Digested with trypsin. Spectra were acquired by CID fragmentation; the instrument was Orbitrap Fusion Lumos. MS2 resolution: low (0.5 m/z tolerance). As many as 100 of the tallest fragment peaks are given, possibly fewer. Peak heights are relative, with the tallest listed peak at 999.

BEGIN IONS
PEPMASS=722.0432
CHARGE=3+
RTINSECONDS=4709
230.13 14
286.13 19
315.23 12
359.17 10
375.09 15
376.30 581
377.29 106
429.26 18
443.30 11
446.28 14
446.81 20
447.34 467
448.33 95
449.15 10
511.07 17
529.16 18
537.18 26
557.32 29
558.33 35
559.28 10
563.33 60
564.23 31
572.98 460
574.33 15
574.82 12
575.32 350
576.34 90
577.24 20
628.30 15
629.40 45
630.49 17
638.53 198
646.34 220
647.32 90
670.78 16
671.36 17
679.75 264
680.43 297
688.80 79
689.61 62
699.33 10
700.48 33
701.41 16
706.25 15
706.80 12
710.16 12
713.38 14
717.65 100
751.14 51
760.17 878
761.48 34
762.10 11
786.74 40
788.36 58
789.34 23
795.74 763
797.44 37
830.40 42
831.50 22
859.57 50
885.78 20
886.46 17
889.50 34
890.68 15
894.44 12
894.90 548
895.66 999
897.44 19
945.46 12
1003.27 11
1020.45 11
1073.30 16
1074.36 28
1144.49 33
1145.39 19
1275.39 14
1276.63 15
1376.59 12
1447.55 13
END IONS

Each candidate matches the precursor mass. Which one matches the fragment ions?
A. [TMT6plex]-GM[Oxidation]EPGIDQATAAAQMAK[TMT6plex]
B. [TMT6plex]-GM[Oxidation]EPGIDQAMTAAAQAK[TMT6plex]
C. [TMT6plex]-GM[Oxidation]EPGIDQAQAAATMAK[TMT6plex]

(B)
Compare the matched b and y ions: 12 for A, 18 for B and 13 for C.

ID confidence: high, 98%
Matched peaks:
* 760.17 = b13²⁺
* 795.74 = b14²⁺
* 376.30 = y1
* 894.90 = b16²⁺
* 447.34 = y2
* 572.98 = b9²⁺
* 575.32 = y3
* 679.75 = b11-H2O²⁺
* 646.34 = y4
* 638.53 = b10²⁺
* 377.29 = y1 isotope
* 717.65 = y5
* 448.33 = y2 isotope
* 647.32 = y4 isotope
* 576.34 = y3 isotope
* 688.80 = b11²⁺
* 563.33 = b3
* 788.36 = y6
* 751.14 = b13-H2O²⁺
* 859.57 = b15²⁺
* 830.40 = b6
* 558.33 = y3-NH3
* 889.50 = y7
* 700.48 = y5-NH3
* 1144.49 = b9
* 557.32 = y3-H2O
* 789.34 = y6 isotope
* 831.50 = b6 isotope
* 1145.39 = b9 isotope
* 701.41 = y5-NH3 isotope
* 890.68 = y7 isotope
* 559.28 = y3-NH3 isotope